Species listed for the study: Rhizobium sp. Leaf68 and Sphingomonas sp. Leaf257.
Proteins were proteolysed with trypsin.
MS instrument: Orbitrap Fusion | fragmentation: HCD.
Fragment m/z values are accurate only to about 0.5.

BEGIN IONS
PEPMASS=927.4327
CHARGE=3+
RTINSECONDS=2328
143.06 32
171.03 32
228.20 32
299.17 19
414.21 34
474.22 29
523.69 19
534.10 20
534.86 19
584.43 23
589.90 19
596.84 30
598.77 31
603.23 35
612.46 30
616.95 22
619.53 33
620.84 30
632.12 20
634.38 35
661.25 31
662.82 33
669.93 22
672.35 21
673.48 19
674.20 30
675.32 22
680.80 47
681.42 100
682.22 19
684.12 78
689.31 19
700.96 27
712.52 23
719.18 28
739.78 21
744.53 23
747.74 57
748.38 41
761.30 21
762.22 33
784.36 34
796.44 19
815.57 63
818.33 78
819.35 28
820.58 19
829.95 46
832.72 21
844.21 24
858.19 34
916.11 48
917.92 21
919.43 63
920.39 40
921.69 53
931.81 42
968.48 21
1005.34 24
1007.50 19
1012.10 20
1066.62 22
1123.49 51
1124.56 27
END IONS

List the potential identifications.
1. VAGADGLKTGHTEEAGYGFTGSAEQNGR	firm

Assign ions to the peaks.
143.06 is a2; 171.03 is b2; 228.20 is b3; 299.17 is b4; 414.21 is b5; 474.22 is y4; 584.43 is b7; 603.23 is y5; 619.53 is b13^2; 672.35 is y13^2; 674.20 is y6; 684.12 is b14^2; 712.52 is b8; 747.74 is b16^2; 761.30 is y7; 796.44 is b9-NH3; 818.33 is y8; 819.35 is y8+i; 858.19 is b18^2; 919.43 is y9; 920.39 is y9+i; 921.69 is precursor-H2O^3; 931.81 is b19^2; 1007.50 is b11; 1123.49 is y11; 1124.56 is y11+i

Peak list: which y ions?
y4, y5, y6, y7, y8, y9, y11 and y13.

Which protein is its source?
serine-type D-Ala-D-Ala carboxypeptidase (HKX05_07025, A0A7Y7UQT7, Sphingomonas sanguinis), residues 227 to 254 (shared; other genes: 4).

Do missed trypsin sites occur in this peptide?
1, located after K8.